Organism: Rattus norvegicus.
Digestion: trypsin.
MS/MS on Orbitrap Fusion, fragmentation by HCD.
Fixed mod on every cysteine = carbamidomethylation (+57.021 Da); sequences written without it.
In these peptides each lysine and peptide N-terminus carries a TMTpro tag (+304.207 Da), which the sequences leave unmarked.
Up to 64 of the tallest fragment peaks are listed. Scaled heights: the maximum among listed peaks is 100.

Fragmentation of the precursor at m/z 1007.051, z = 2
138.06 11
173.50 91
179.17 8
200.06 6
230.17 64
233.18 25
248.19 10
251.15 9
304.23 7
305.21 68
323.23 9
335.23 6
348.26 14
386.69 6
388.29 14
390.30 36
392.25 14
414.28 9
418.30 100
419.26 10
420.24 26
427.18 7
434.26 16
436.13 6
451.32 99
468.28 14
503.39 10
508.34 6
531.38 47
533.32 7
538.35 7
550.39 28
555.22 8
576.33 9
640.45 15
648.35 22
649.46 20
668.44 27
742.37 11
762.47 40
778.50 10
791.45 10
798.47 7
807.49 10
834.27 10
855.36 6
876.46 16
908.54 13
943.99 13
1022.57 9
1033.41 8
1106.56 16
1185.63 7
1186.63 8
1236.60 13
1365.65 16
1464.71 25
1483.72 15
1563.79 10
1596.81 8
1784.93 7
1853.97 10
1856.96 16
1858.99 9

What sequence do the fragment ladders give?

For the precursor at m/z 1007.051 in charge state 2+, the neutral mass is 2012.087 Da.

Reading from the C-terminal end, the y series starts at water plus a proton (19.018):
y1 451.32: +432.30 = K(+304.21)
y2 550.39: +99.07 = V
y3 649.46: +99.07 = V
y4 778.50: +129.04 = E
y6 1022.57: +244.07 = a gap that may be D + E, or M(+15.99) + P (this step gives no order)
y7 1185.63: +163.06 = Y
Remainder from the last y ion to MH+: 827.46 = an unread stretch

Stepping through the b ions from the N-terminus, beginning from a proton (1.007):
b1 418.30: +417.29 = L/I with the terminal +304.21
b2 531.38: +113.08 = L/I
b3 668.44: +137.06 = H
b? 1106.56: +438.12 = an unread stretch

The complement of y 1185.63 lies 160.03 from b 668.44: C(+57.02)
The complement of y 1022.57 lies 115.03 from b 1106.56: D
The complement of y 778.50 lies 129.04 from b 1106.56: E

The matching peptide is LIHCYDEEVVK; 2012.090 Da is its calculated mass. These steps cannot tell L from I.

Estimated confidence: high
Assigned peaks:
418.30  b1+
451.32  y1+
305.21  tag ion
531.38  b2+
390.30  a1+
550.39  y2+
668.44  b3+
1464.71  y9-H2O+
649.46  y3+
1106.56  b6+
640.45  a3+
778.50  y4+
503.39  a2+
1022.57  y6+
1186.63  y7+ 13C
1185.63  y7+